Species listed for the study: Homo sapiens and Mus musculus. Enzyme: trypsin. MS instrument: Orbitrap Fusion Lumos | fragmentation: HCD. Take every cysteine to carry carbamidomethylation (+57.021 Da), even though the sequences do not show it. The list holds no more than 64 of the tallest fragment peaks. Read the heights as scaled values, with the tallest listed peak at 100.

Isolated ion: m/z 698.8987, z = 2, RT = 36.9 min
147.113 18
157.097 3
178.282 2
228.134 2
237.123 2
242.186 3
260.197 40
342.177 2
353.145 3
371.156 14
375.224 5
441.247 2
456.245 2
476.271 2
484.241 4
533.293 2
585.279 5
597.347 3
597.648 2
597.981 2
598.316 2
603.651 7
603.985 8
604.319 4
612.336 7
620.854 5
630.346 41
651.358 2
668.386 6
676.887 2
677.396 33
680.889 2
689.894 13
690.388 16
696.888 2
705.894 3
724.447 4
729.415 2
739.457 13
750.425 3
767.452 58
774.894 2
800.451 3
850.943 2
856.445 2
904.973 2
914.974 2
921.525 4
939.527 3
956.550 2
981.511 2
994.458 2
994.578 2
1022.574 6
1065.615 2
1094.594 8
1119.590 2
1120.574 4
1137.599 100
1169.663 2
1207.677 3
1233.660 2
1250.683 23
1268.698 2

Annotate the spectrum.
147.11 y1 +K; 260.20 y2 +L; 375.22 y3 +D; 476.27 y4 +T; 533.29 y5 +G; 630.35 y6 +P; 729.42 y7 +V; 800.45 y8 +A; 956.55 y9 +R; 1169.66 y11 +NV; 620.85 y12^2 +A; 157.10 b1 +[+43.0058]-L; 228.13 b2 +A; 342.18 b3 +N; 441.25 b4 +V; 597.35 b5 +R; 668.39 b6 +A; 767.45 b7 +V; 921.53 b9 +PG; 1022.57 b10 +T; 1137.60 b11 +D; 1250.68 b12 +L; 242.19 y2-18; 612.34 y6-18; 939.53 y9-17; 651.36 b6-17; 750.43 b7-17; 1119.59 b11-18; 1120.57 b11-17; 1233.66 b12-17; 739.46 a7; 994.58 a10; 689.89 precursor-18^2; 690.39 precursor-17^2; 371.16 PGTD internal; 484.24 PGTDL internal

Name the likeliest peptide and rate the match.
#1 [+43.0058]-LANVRAVPGTDLK: 90%

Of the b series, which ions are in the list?
b1, b2, b3, b4, b5, b6, b7, b9, b10, b11 and b12.